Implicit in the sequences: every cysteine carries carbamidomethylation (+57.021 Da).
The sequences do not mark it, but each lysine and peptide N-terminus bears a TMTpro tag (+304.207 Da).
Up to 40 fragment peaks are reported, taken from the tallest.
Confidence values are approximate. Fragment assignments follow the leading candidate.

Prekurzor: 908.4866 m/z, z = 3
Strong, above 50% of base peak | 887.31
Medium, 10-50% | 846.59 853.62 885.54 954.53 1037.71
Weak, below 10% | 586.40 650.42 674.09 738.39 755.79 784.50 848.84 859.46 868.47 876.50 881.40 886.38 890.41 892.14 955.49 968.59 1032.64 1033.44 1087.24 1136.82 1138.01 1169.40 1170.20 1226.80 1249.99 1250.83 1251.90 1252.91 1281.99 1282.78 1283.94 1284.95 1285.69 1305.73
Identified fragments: 954.53 = y8; 846.59 = y15^2; 1037.71 = y19^2; 1136.82 = y21^2; 650.42 = b3; 1032.64 = b7; 885.54 = b14^2; 1170.20 = b19^2; 1226.80 = b20^2; 955.49 = y8 isotope
Top hit: M[Oxidation]VVPGLDGAQIPRDPSQQELPR
Confidence in the match: high
Modified residues: oxidation on M1 | Theoretical neutral mass: 2722.4397 Da | Species: Homo sapiens | Observed mass: 2722.438 Da

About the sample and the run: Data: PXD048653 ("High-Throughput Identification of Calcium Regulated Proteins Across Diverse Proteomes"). The specimen is from Homo sapiens. Proteome integral solubility alteration (PISA) thermal stability assays were used to find proteins whose thermostability changes with calcium, across human cell lysate, yeast lysate and mouse mitochondria. In these runs, HEK293T lysates treated with EGTA, calcium, magnesium or calcium plus magnesium were heated over a 42-62 °C gradient, and the soluble fractions were TMTpro-multiplexed and fractionated. The sample: strain: HEK293T; material: cell lysate, soluble fraction after heating; treatment: thermal gradient 42-62 °C (PISA); fraction: 3. The protein sample was treated with trypsin for digestion. Mass spectrometer Orbitrap Eclipse, fragmentation CID. Fragments were measured at unit resolution, so match them within 0.5 m/z.